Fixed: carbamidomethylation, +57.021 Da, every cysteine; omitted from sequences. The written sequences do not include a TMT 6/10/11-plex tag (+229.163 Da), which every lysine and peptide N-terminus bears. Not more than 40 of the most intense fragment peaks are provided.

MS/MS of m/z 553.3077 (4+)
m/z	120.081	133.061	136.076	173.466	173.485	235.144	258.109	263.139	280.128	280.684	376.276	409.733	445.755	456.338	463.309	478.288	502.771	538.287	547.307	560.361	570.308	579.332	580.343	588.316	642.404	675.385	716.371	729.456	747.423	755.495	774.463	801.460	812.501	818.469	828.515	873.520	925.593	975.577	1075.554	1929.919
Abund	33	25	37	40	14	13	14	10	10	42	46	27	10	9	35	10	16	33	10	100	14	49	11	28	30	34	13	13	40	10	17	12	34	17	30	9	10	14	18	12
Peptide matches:
* TFTPAAAN(deam)AVYVVDPSK	probable
Modified residues: deamidation on N8
Bond coverage: 11 of 16
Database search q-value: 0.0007
Neutral mass: 2209.202 Da
Residues whose order the peaks leave open: T1-F2, P4-A5, A7-A9, V10-Y11
Assignments:
y1 376.28
y2 463.31
y3 560.36
y3(2+) 280.68
y4 675.39
y5 774.46
y6 873.52
b2 478.29
b3 579.33
b5 747.42
b6 818.47
b9 1075.55
VY-CO internal 235.14
AAN(deam) internal 258.11
VY internal 263.14
immonium F 120.08
immonium Y 136.08

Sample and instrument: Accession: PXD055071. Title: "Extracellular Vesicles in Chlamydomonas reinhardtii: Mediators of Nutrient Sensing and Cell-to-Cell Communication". The sample was obtained from Chlamydomonas reinhardtii. Sample conditions: material: extracellular vesicles from culture medium. enzyme=trypsin. Fragmentation by HCD; spectra measured on Orbitrap Fusion.